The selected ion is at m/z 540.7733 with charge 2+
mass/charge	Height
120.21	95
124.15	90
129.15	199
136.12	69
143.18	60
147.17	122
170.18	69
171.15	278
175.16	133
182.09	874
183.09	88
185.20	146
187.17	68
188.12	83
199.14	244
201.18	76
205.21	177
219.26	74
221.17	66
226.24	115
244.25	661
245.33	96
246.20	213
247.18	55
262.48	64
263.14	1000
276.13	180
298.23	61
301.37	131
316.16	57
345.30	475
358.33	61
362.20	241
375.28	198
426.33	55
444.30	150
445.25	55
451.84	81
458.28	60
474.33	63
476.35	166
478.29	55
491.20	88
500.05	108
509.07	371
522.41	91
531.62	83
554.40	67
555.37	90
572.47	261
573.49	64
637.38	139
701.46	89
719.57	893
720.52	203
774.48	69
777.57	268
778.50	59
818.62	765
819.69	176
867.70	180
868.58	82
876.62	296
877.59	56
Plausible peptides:
* DM[+15.9949]VFQVTPK | almost certain
Modified residues: oxidation on M2
Monoisotopic mass: 1079.5321 Da
Mass error: -0.1 ppm
Explained intensity: 51%
Taxon: Deinococcus radiodurans
Neutral mass: 1079.532 Da
Residues whose order the peaks leave open: D1-M2
Ion assignments: b2 263.14; y6 719.57; y7 818.62; y2 244.25; y3 345.30; y5 572.47; b3 362.20; y6 M+1 720.52; y1-18 129.15; y7 M+1 819.69; y4 444.30; b5 637.38; y1 147.17; y2-18 226.24; imm F 120.21; y5-17 555.37; y6-18 701.46; b4-18 491.20; y5-18 554.40; y5 M+1 573.49; y8-18^2 474.33; y4 M+1 445.25; y4-18 426.33

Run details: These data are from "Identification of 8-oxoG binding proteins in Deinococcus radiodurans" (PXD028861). Sample source (organism): Deinococcus radiodurans R1 = ATCC 13939 = DSM 20539. The study searches for proteins in Deinococcus radiodurans that preferentially bind RNA carrying the oxidative lesion 8-oxoG. Whole-cell lysates were pulled down with biotinylated RNA oligonucleotides carrying 8-oxoG or unmodified guanine, and the bound proteins were identified by LC-MS/MS and compared between the two baits. Experimental condition: strain: R1 (ATCC 13939); material: whole-cell lysate; genotype: wild type; treatment: 8-oxoG-modified RNA bait; medium: TGY; time: harvested at OD600 0.8; extract: RNA affinity pull-down eluate. enzyme=trypsin. Fragmentation technique: HCD. Fragment masses are of low resolution, good to about 0.5 m/z.